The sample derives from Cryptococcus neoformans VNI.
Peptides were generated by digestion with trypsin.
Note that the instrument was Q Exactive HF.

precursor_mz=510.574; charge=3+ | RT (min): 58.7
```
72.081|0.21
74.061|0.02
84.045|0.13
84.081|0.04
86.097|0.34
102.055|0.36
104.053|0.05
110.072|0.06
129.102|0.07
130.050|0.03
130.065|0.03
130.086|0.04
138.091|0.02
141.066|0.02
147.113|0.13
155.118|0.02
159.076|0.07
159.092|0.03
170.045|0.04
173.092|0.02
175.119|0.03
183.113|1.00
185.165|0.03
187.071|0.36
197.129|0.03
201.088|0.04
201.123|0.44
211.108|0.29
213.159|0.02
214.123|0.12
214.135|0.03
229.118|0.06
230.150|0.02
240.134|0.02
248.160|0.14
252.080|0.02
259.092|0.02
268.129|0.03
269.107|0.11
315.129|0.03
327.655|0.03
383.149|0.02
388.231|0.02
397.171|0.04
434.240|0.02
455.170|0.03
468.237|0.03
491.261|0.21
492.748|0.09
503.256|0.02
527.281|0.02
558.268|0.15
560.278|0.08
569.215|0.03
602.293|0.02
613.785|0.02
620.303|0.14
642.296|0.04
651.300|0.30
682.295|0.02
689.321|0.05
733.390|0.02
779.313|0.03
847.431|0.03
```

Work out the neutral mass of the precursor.
Computed: 1528.700 Da. Method: (m/z − 1.00728) × 3.

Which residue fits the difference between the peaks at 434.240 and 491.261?
Difference 57.021, in line with glycine (G) (residue mass 57.021).

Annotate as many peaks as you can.
72.081 -> V immonium, 74.061 -> y1^2+, 84.045 -> E-18 immonium, 84.081 -> K-17 immonium, 86.097 -> L/I immonium, 102.055 -> a1, 104.053 -> M immonium, 110.072 -> H immonium, 129.102 -> y1-18, 130.086 -> y1-17, 147.113 -> y1, 159.076 -> int. GE-28, 159.092 -> W immonium, 187.071 -> int. GE, 201.123 -> a2, 211.108 -> b2-18, 229.118 -> b2, 230.150 -> y2-18, 248.160 -> y2, 268.129 -> b3-18, 269.107 -> int. MH, 383.149 -> int. MHN, 397.171 -> b4-18, 434.240 -> y3, 455.170 -> int. GEMH, 491.261 -> y4, 492.748 -> y8^2+, 558.268 -> y9^2+, 602.293 -> y5-18, 613.785 -> y10-18^2+, 620.303 -> y5, 642.296 -> y11-18^2+, 651.300 -> y11^2+, 733.390 -> y6, 779.313 -> b7-18, 847.431 -> y7

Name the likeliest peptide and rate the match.
EVGEMHNIEGWTK 99%

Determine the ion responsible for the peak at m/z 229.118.
The signal at m/z 229.118 is annotated b2: the first 2 residues (EV), charge 1+.